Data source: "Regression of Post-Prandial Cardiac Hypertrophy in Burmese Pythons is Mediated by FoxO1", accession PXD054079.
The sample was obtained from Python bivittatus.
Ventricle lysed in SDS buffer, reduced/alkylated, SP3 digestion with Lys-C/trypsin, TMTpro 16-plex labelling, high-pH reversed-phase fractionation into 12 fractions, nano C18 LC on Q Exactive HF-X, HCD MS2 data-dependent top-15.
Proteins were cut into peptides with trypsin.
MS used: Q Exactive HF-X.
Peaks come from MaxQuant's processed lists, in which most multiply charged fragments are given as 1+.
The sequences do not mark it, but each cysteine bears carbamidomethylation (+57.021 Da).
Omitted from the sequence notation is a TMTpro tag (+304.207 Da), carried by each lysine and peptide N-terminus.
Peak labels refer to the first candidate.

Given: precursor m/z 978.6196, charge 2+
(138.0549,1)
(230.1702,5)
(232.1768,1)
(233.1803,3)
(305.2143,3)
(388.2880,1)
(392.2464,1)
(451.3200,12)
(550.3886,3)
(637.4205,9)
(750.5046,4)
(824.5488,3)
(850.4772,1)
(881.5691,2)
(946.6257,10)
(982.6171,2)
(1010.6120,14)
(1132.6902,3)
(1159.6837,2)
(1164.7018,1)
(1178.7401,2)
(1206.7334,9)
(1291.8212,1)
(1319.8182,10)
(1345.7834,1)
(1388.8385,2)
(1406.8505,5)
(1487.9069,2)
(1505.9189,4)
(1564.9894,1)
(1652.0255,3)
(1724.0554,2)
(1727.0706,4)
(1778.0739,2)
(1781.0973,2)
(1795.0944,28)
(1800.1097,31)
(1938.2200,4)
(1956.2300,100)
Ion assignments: 451.3200 = y1 | 550.3886 = y2 | 637.4205 = y3 | 750.5046 = y4 | 946.6257 = y6 | 1132.6902 = y8 | 1564.9894 = y9 | 392.2464 = b1 | 824.5488 = b2 | 881.5691 = b3 | 1010.6120 = b4 | 1206.7334 = b6 | 1319.8182 = b7 | 1406.8505 = b8 | 1505.9189 = b9 | 1388.8385 = b8-H2O | 1487.9069 = b9-H2O | 982.6171 = a4 | 1178.7401 = a6 | 1291.8212 = a7 | 1956.2300 = precursor | 305.2143 = intact tag
Possible sequences:
1. SKGEPVISVK 99%
Calculated monoisotopic mass: 1955.2237 Da
Matched intensity: 68%
Bond coverage: 8 of 9
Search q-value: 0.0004
Precursor neutral mass: 1955.225 Da
Order taken from the database: P5-V6